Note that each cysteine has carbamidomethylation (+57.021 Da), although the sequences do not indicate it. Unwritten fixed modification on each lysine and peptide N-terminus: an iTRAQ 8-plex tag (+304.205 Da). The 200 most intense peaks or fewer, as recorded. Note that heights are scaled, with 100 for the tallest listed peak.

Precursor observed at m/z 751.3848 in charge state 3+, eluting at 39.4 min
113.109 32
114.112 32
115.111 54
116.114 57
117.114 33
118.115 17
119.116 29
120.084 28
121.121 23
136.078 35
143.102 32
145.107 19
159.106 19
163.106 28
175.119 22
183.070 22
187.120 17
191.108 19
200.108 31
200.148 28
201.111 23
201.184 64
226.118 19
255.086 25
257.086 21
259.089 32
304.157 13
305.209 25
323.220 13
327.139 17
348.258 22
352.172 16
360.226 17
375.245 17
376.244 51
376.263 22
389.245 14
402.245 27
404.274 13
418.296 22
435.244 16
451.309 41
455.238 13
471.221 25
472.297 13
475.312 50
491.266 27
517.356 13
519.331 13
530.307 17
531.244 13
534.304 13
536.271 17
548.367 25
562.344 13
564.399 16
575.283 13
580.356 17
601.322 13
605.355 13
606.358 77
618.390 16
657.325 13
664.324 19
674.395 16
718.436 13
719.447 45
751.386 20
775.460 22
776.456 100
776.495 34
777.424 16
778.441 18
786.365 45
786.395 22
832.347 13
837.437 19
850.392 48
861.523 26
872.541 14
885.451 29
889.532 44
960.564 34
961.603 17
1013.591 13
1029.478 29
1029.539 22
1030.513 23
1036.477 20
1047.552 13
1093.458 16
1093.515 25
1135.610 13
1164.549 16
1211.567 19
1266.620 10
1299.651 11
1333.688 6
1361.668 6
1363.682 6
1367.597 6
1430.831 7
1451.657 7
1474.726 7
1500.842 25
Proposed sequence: AVMIGLAQAGSVGEM[Oxidation]DINR
Posterior probability: 99%
Modified residues: oxidation on M15
Chemical formula: C87[13C]7H162N27[15N]O31S2
Theoretical neutral mass: 2251.1607 Da
Intensity explained: 32%
Cleavages seen: 11 of 18
Measured neutral mass: 2251.133 Da
Peaks accounted for:
* 175.119 = y(1)
* 402.245 = y(3)
* 1036.477 = y(9)
* 1093.515 = y(10)
* 1164.549 = y(11)
* 376.244 = b(1)
* 475.312 = b(2)
* 606.358 = b(3)
* 719.447 = b(4)
* 776.456 = b(5)
* 889.532 = b(6)
* 832.347 = y(7)-H2O
* 348.258 = a(1)
* 113.109 = reporter
* 114.112 = reporter
* 115.111 = reporter
* 116.114 = reporter
* 117.114 = reporter
* 118.115 = reporter
* 119.116 = reporter
* 121.121 = reporter

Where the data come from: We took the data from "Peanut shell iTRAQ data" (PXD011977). Material from Arachis hypogaea was analysed. Recorded for this sample: run type: fraction series; material: shell; extract: high-pH reversed-phase peptide fraction; itraq channels: mixed treatment conditions. Protein digestion was performed with trypsin. MS instrument: TripleTOF 5600.